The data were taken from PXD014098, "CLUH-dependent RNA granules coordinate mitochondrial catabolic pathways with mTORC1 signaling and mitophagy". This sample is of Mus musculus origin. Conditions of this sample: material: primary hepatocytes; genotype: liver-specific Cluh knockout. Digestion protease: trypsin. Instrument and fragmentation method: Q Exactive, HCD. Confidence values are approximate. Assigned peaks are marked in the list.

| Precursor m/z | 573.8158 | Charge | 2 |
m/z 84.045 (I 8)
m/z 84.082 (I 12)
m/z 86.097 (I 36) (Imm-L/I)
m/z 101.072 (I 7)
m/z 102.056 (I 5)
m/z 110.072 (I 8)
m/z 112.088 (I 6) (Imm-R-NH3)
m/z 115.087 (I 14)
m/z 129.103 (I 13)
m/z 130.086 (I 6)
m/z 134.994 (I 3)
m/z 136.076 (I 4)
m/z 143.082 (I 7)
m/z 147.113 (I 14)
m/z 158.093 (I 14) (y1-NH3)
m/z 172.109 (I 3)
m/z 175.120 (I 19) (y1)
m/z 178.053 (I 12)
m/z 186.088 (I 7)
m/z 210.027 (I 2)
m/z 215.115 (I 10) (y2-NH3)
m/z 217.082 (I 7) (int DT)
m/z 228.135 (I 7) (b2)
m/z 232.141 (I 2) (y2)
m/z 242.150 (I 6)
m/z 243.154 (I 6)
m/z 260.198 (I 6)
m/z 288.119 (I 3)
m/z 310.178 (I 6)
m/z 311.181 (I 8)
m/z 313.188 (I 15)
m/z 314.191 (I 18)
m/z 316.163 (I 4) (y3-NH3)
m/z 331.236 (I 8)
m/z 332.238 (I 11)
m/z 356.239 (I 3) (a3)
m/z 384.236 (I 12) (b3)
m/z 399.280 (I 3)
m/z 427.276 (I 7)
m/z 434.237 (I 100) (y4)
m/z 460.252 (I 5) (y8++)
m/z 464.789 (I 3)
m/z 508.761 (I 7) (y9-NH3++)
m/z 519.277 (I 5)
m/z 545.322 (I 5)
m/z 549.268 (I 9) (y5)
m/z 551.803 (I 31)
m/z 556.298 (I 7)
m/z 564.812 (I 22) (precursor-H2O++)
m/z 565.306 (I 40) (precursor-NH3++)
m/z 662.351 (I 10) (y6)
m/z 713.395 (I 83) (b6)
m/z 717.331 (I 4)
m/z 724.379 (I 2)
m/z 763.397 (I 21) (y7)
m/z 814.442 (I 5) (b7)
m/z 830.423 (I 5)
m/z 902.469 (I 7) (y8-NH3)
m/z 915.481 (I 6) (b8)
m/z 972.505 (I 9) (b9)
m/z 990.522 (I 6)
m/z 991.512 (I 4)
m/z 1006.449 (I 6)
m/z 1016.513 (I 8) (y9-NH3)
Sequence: INRTLDTTGR
Conf.: almost certain
Modified residues: none | Chemical formula: C46H83N17O17 | Explained intensity: 60% | Bond coverage: 8 of 9 | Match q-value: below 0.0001 | Protein: Carnitine O-palmitoyltransferase 1, liver isoform (Cpt1a, P97742) | Protein positions: 87-96 | Measured neutral mass: 1145.617 Da | Order not fixed by the main ion series: I1-N2